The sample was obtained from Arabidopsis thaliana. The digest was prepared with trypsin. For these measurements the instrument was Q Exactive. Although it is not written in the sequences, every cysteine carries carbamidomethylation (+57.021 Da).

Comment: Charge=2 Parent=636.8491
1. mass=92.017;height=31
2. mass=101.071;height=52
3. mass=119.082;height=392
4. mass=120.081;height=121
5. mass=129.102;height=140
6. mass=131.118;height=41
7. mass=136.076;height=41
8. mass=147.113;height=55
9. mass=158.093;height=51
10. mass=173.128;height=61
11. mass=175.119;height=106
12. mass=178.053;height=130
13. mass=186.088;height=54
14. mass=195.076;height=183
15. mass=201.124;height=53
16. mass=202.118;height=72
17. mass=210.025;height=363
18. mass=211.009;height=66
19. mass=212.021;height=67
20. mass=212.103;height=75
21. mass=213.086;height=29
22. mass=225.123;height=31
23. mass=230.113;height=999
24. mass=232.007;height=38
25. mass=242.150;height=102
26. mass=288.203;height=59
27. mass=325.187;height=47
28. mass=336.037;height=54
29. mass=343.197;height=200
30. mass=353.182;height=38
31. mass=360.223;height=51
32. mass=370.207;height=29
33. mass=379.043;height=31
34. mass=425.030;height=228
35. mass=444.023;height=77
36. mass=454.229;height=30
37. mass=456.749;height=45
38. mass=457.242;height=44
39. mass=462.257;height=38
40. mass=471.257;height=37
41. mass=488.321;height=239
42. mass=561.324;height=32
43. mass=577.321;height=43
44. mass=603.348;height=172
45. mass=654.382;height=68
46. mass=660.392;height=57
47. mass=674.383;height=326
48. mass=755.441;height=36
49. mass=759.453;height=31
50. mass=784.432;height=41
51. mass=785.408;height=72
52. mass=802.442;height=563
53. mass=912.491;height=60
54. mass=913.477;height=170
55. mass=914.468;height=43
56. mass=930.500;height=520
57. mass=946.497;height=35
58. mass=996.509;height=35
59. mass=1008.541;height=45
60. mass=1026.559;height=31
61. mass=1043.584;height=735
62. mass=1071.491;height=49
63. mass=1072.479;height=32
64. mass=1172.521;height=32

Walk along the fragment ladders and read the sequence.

The uncharged mass of the precursor at m/z 636.8491 (2+) is 1271.684 Da.

The y series is read from the C-terminus and starts from water plus a proton (19.018):
y1 175.119: +156.101 = R
y2 288.203: +113.084 = L/I
y4 488.321: +200.118 = a gap, perhaps L/I + S, or T + V
y5 603.348: +115.027 = D
y6 674.383: +71.035 = A
y7 802.442: +128.059 = Q
y8 930.500: +128.058 = Q
y9 1043.584: +113.084 = L/I
MH+ - last y ion: 229.11 = a gap, perhaps Q + T

Start at 1.007 (a proton) and follow the b series from the N-terminus:
b2 230.113: +229.106 = a gap, perhaps Q + T
b3 343.197: +113.084 = L/I
b4 471.257: +128.060 = Q

Partial sequence: <gap 229.106>LQQAD<gap 200.118>LR. L is written for L/I.

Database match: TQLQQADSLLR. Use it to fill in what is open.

TQ accounts for the 229.106 gap (calc. 229.106).
SL accounts for the 200.118 gap (calc. 200.116).
Total: 1271.683 Da calculated, 1271.684 Da from the precursor.

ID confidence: 99%
Ions assigned:
230.11 → b2+
1043.58 → y9+
802.44 → y7+
930.50 → y8+
674.38 → y6+
488.32 → y4+
343.20 → b3+
603.35 → y5+
913.48 → y8-NH3+
175.12 → y1+
242.15 → int QL
212.10 → b2-H2O+
202.12 → a2+
173.13 → int SL-CO
912.49 → y8-H2O+
288.20 → y2+
201.12 → int SL
101.07 → imm. Q
158.09 → y1-NH3+
325.19 → b3-H2O+
456.75 → y8-H2O++
457.24 → y8-NH3++
577.32 → y10-H2O++
784.43 → y7-H2O+
471.26 → b4+
1026.56 → y9-NH3+
454.23 → b4-NH3+
370.21 → int QLQ
213.09 → b2-NH3+